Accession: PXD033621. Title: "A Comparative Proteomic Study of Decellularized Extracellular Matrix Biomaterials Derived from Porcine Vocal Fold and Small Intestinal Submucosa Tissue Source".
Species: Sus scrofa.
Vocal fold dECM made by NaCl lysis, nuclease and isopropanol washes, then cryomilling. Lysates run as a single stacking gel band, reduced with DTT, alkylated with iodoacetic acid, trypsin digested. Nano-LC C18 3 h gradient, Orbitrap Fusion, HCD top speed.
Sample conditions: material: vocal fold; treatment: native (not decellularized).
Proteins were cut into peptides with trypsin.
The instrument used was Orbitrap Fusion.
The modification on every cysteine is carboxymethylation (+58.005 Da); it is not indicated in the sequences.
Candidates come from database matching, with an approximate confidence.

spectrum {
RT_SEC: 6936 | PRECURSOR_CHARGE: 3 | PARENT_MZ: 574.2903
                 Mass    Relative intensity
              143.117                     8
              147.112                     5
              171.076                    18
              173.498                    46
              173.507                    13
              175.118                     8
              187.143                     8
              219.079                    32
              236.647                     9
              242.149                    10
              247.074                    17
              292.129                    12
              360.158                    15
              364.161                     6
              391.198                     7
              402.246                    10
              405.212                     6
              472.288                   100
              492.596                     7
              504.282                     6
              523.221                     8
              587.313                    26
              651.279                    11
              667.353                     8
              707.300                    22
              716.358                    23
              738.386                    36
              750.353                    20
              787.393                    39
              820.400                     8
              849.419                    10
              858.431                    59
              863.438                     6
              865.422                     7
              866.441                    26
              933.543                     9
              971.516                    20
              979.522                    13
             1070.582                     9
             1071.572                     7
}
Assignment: DMIYQVLAAEDPSLR
Confidence: 99%
Modified residues: none
Elemental formula: C75H121N19O25S
Share of listed intensity explained: 61%
Backbone bonds with an ion: 11 of 14
Interpreted peaks: 175.118 (y1) | 219.079 (a2) | 236.647 (y4²⁺) | 247.074 (b2) | 292.129 (YQ internal) | 360.158 (b3) | 391.198 (YQV internal) | 405.212 (IYQ internal) | 472.288 (y4) | 504.282 (IYQV internal) | 523.221 (b4) | 587.313 (y5) | 651.279 (b5) | 716.358 (y6) | 750.353 (b6) | 787.393 (y7) | 858.431 (y8) | 863.438 (b7) | 971.516 (y9) | 1070.582 (y10)